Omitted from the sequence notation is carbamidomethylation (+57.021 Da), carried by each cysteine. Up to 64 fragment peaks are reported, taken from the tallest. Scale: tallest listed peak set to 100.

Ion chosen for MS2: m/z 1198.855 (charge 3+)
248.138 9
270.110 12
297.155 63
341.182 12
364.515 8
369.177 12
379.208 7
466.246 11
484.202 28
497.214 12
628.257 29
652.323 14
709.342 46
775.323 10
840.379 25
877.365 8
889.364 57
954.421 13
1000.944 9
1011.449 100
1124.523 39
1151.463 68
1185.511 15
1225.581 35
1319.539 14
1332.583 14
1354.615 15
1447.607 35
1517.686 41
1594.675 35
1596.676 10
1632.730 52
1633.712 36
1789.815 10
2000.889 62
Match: FDPHMFDFNPAQFPDGVDYETLGNMGWSGFR
Probability correct: 99%
Monoisotopic mass: 3593.5445 Da; Share of listed intensity explained: 83%; Cleavages seen: 19 of 30; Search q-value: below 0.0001; From protein: Glucans biosynthesis protein G (Pden_1314, A1B1M5); Location: 142-172; Precursor neutral mass: 3593.543 Da; Order not fixed by the main ion series: F1-H4, D7-N9, P10-A11, P14-V17, G29-R31
Peak annotations:
internal PDG	270.110
internal PAQ	297.155
internal PDGV	369.177
y3	379.208
y4	466.246
internal PDGVD	484.202
b4	497.214
b5	628.257
y5	652.323
y6	709.342
b6	775.323
y7	840.379
y8	954.421
y18++	1000.944
y9	1011.449
y10	1124.523
b9	1151.463
b20++	1185.511
y11	1225.581
b11	1319.539
y12	1354.615
b12	1447.607
y13	1517.686
b13	1594.675
y14	1632.730
y18	2000.889

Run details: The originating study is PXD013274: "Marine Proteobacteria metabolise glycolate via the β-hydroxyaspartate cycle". The biological source of the sample is Paracoccus denitrificans PD1222. Digestion of the proteins employed trypsin. The peptides were measured on Q Exactive.